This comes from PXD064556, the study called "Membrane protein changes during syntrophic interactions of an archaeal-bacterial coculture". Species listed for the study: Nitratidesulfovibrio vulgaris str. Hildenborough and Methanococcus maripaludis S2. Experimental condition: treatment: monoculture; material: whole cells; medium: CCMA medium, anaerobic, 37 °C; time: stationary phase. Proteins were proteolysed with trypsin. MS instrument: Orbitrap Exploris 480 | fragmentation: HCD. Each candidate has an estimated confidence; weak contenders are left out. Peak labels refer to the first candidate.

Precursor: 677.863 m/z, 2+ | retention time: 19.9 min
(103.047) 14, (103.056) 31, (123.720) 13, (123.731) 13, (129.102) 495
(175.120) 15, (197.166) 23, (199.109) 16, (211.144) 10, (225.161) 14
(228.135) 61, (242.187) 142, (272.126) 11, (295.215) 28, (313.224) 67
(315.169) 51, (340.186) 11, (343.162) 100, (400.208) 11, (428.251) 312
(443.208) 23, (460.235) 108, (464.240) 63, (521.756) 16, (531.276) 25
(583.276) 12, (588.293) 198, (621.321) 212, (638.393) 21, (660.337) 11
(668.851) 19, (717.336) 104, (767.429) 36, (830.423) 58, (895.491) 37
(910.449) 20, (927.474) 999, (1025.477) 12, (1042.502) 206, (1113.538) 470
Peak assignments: 175.120 is y1, 460.235 is y4, 531.276 is y5, 588.293 is y6, 717.336 is y7, 830.423 is y8, 927.474 is y9, 464.240 is y9 2+, 1042.502 is y10, 521.756 is y10 2+, 1113.538 is y11, 621.321 is y12 2+, 242.187 is b2, 313.224 is b3, 428.251 is b4, 638.393 is b6, 767.429 is b7, 895.491 is b9, 443.208 is y4-NH3, 910.449 is y9-NH3, 1025.477 is y10-NH3, 225.161 is b2-NH3, 295.215 is b3-H2O, 668.851 is precursor-H2O 2+, 211.144 is int. PL, 315.169 is int. KAD, 340.186 is int. PLE
Likeliest peptide: LKADPLEGAPMGR
Probability correct: 99%
PTMs: none
Calculated monoisotopic mass: 1353.7075 Da
Bonds covered: 10 of 12
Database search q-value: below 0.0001
Species: Methanococcus maripaludis
Precursor neutral mass: 1353.711 Da
Stretches of unproven order: P10-G12